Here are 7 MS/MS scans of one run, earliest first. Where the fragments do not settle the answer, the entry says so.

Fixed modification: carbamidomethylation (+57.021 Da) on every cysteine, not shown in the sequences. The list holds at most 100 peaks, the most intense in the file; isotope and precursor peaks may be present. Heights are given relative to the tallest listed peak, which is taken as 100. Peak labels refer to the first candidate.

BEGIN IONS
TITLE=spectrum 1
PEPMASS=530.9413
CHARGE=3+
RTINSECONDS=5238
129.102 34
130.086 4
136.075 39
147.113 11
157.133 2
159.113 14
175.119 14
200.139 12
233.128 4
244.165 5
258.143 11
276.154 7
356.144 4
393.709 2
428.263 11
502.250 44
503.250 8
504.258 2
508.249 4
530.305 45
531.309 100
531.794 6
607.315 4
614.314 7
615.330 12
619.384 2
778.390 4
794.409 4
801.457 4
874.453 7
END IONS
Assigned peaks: 147.113: y1 +K | 276.154: y2 +E | 502.250: y4 +PE | 615.330: y5 +L | 778.390: y6 +Y | 614.314: b5 | 129.102: y1-H2O | 130.086: y1-NH3 | 258.143: y2-H2O | 794.409: b7-H2O | 200.139: a2 | 356.144: internal EEP | 503.250: internal YLPE | 136.075: immonium Y | 504.258: internal YLPE iso1
Best match: NLKEEPTYLPEEK selected as M+1
Posterior probability: 70%
Close rivals: NLKEEPTYIPEEK selected as M+1 (30%)
The sequence fits with Ile and with Leu.

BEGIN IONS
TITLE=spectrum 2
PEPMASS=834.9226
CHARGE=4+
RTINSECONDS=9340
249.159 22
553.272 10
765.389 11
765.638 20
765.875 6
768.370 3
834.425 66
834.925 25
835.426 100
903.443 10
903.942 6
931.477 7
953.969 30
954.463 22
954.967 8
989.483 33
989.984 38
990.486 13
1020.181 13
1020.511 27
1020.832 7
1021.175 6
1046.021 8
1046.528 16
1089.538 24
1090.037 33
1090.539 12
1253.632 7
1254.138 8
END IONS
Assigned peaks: 903.443: y15 2+ | 953.969: y16 2+ +T | 989.483: y17 2+ +A | 1046.021: y18 2+ +L | 1089.538: y19 2+ +S | 1253.632: y22 2+ +TNL | 1020.181: y28 3+ | 765.389: y28 4+ | 249.159: a2 | 834.425: p 4+ | 553.272: internal PNGNAV | 765.638: y28 4+ iso1 | 903.942: y15 2+ iso1 | 954.463: y16 2+ iso1 | 954.967: y16 2+ iso2 | 989.984: y17 2+ iso1 | 990.486: y17 2+ iso2 | 1020.511: y28 3+ iso1 | 1046.528: y18 2+ iso1 | 1090.037: y19 2+ iso1 | 1090.539: y19 2+ iso2 | 1254.138: y22 2+ iso1
Best match: YLPNGNAVTNLSLATSEQWTDKQSGQKVER selected as M+2
Posterior probability: 50%
Close rivals: YLPN[Deamidated]GNAVTNLSLATSEQWTDKQSGQKVER selected as M+1 (5%)
The extra dalton could be deamidation or an isotope peak.

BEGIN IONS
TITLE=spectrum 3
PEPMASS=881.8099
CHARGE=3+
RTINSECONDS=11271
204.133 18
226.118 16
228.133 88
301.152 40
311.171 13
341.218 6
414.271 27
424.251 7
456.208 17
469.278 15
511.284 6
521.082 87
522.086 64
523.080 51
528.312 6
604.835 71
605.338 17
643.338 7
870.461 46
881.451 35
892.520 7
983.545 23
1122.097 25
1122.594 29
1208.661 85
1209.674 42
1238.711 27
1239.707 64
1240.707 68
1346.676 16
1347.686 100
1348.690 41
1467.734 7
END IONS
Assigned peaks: 204.133: y2 +GK | 414.271: y4 +PI | 528.312: y5 +N | 643.338: y6 +D | 870.461: y8 +NL | 983.545: y9 +L | 1208.661: y11 +PQ | 604.835: y11 2+ | 1467.734: y14 +SGD | 228.133: b2 +VQ | 341.218: b3 +L | 469.278: b4 +Q | 892.520: b8 | 511.284: y5-NH3 | 226.118: internal QP | 311.171: internal PVN | 424.251: internal PVNI | 456.208: internal PVSGD | 605.338: y11 2+ iso1 | 1209.674: y11 iso1
Best match: VQLQPVNISPVSGDPQLNLDNPIGK selected as M+1
Posterior probability: 99%
Elemental formula: C116H192N32O38 | Monoisotopic mass: 2641.4075 Da | Explained intensity: 45% | Bond coverage: 12 of 24 | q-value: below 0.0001 | Order not shown by the fragments: V1-Q2, P5-I8, S9-V11, S12-D14, P15-Q16, N18-L19, P22-I23, G24-K25

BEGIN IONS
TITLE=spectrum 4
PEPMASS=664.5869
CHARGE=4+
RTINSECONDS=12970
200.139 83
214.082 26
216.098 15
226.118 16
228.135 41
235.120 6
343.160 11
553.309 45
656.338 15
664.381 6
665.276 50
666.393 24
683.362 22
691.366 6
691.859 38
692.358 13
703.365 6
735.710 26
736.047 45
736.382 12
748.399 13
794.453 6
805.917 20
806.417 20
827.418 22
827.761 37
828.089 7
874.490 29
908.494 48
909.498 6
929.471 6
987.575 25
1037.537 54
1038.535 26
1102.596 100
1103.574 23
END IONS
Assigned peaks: 553.309: y4 | 666.393: y5 +I | 794.453: y6 +Q | 908.494: y7 +N | 1037.537: y8 +E | 683.362: y11 2+ +TNI | 929.471: y15 2+ | 703.365: y17 3+ +HI | 735.710: y18 3+ +P | 214.082: b3-H2O | 216.098: internal SGA | 736.047: y18 3+ iso1 | 736.382: y18 3+ iso2 | 909.498: y7 iso1 | 1038.535: y8 iso1
Best match: SSGAFPHIESYITNIENQISYKR selected as M+1
Posterior probability: 90%
Elemental formula: C118H180N32O38 | Monoisotopic mass: 2653.3136 Da | Explained intensity: 39% | Bond coverage: 9 of 22 | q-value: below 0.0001 | Order not shown by the fragments: S1-F5, H7-I8, E9-I12, T13-I15, S20-R23

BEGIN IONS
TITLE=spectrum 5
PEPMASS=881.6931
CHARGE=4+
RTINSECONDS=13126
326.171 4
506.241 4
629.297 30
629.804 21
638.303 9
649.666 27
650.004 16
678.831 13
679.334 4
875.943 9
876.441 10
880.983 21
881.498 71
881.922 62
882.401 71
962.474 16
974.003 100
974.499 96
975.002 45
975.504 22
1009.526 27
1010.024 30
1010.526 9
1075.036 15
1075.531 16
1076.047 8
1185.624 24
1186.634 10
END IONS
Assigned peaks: 875.943: y14 2+ | 974.003: y16 2+ +PV | 649.666: y16 3+ | 1009.526: y17 2+ +A | 1075.036: y18 2+ +M | 962.474: b9 | 638.303: b12 2+ +PES | 629.297: b12-H2O 2+ | 678.831: b13-H2O 2+ | 326.171: internal PVE | 629.804: b12-H2O 2+ iso1 | 650.004: y16 3+ iso1 | 679.334: b13-H2O 2+ iso1 | 876.441: y14 2+ iso1 | 974.499: y16 2+ iso1 | 975.002: y16 2+ iso2 | 975.504: y16 2+ iso3 | 1010.024: y17 2+ iso1 | 1010.526: y17 2+ iso2 | 1075.531: y18 2+ iso1
Best match: VPMEHPLGTPESVMAPVEQNFEQIRPFLSDK selected as M+1
Posterior probability: 60%

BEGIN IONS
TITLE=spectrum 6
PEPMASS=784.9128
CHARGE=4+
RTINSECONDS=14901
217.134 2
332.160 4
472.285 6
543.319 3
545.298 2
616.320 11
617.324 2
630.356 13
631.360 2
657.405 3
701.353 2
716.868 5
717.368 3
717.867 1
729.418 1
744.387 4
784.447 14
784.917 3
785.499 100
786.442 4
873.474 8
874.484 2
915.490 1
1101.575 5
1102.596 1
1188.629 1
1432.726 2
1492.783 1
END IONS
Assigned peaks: 472.285: y4 | 543.319: y5 +A | 630.356: y6 +S | 729.418: y7 +V | 873.474: y9 +SG | 1101.575: y11 +PM | 1432.726: y14 +PFS | 716.868: y14 2+ | 1492.783: b14 | 332.160: internal PFS | 631.360: y6 iso1 | 717.368: y14 2+ iso1 | 717.867: y14 2+ iso2 | 874.484: y9 iso1
Best match: AFAEFLLKGEADSLPIPFSPMSGVSAPSLR selected as M+2
Posterior probability: 90%
Elemental formula: C144H224N34O42S | Monoisotopic mass: 3133.6158 Da | Explained intensity: 27% | Bond coverage: 8 of 29 | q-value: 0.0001 | Order not shown by the fragments: A1-L14, P15-I16, P17-S19, P20-M21, S22-G23, P27-R30

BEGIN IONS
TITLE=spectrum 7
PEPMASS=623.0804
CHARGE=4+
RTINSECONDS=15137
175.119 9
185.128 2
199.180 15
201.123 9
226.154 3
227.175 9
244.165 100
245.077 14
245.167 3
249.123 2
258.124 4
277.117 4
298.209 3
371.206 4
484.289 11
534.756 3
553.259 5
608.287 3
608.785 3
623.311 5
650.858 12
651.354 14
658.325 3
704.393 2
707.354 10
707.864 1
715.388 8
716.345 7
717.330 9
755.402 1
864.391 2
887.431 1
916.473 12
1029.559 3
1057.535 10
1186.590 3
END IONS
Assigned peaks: 244.165: y2 +PK | 916.473: y8 | 1029.559: y9 +L | 650.858: y12 2+ +GLT | 715.388: y13 2+ +E | 227.175: b2 +IL | 298.209: b3 +A | 484.289: b4 +W | 226.154: y2-H2O | 199.180: a2 | 185.128: internal LA | 245.077: internal DE | 249.123: internal EF-CO | 258.124: internal AW | 277.117: internal EF | 371.206: internal LAW | 245.167: y2 iso1 | 651.354: y12 2+ iso1
Best match: ILAWLADEFEGLTLVDTNKDPK selected as M+1
Posterior probability: 90%
Elemental formula: C114H178N26O36 | Monoisotopic mass: 2487.2897 Da | Explained intensity: 71% | Bond coverage: 8 of 21 | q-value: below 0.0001 | Order not shown by the fragments: L5-F9, G11-T13, V15-D20, P21-K22

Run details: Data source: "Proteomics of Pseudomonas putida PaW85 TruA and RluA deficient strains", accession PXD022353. Organism(s): Pseudomonas putida KT2440. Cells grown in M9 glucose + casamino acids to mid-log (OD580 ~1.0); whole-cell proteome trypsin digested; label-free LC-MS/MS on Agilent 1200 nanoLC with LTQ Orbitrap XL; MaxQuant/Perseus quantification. Conditions of this sample: strain: PaW85 (KT2440 isogenic); material: whole cells; genotype: wild type; medium: M9 glucose + casamino acids; time: mid-log phase. The digestion used trypsin. Instrument of acquisition: LTQ Orbitrap XL.